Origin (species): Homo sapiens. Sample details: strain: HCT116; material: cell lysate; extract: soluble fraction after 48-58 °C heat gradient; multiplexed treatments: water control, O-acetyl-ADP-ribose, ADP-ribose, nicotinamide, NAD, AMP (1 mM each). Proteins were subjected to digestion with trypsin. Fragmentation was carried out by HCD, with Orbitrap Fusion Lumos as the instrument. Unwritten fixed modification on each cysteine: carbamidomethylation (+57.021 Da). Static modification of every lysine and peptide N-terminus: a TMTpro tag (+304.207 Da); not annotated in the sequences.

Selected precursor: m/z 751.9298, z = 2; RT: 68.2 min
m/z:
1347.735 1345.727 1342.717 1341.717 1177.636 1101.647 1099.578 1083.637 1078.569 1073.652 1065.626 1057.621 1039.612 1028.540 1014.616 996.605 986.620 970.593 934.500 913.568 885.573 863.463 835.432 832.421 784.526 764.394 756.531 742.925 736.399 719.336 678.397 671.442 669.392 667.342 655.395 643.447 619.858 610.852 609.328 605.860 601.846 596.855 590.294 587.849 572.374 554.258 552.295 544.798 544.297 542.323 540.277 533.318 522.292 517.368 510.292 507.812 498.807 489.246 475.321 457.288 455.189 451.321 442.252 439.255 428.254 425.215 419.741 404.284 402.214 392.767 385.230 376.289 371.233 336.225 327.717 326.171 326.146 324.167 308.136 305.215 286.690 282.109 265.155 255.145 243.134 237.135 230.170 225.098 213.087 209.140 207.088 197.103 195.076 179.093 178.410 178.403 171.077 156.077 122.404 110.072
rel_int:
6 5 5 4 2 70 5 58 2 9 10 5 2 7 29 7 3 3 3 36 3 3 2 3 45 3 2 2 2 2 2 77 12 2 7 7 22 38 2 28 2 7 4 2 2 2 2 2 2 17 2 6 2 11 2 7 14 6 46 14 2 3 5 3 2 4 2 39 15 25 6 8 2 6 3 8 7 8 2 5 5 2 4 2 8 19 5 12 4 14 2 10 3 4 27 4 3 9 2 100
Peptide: VAPVLETSHVF
Reliability: firm, 99%
Chemical formula: C64[13C]7H112N14[15N]2O19
Theoretical neutral mass: 1501.8465 Da
Precursor mass error: -1.0 ppm
Intensity explained: 70%
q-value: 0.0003
From protein: Elongator complex protein 2 (ELP2, Q6IA86)
Peptide ends: one end was not made by the enzyme
Order not shown by the fragments: none
Identified fragments: 110.072: H immonium, 197.103: int. SH-CO, 207.088: int. SH-H2O, 209.140: int. HV-CO, 225.098: int. SH, 237.135: int. HV, 243.134: int. LE, 265.155: y2, 305.215: tag ion, 308.136: int. TSH-H2O, 324.167: int. SHV, 326.146: int. TSH, 376.289: a1, 402.214: y3, 404.284: b1, 425.215: int. TSHV, 439.255: int. PVLE, 455.189: int. ETSH, 475.321: b2, 489.246: y4, 572.374: b3, 590.294: y5, 610.852: b9-H2O++, 619.858: b9++, 643.447: a4, 669.392: b10++, 671.442: b4, 719.336: y6, 742.925: precursor-H2O++, 756.531: a5, 784.526: b5, 832.421: y7, 885.573: a6, 913.568: b6, 986.620: a7, 996.605: b7-H2O, 1014.616: b7, 1028.540: y9, 1073.652: a8, 1083.637: b8-H2O, 1099.578: y10, 1101.647: b8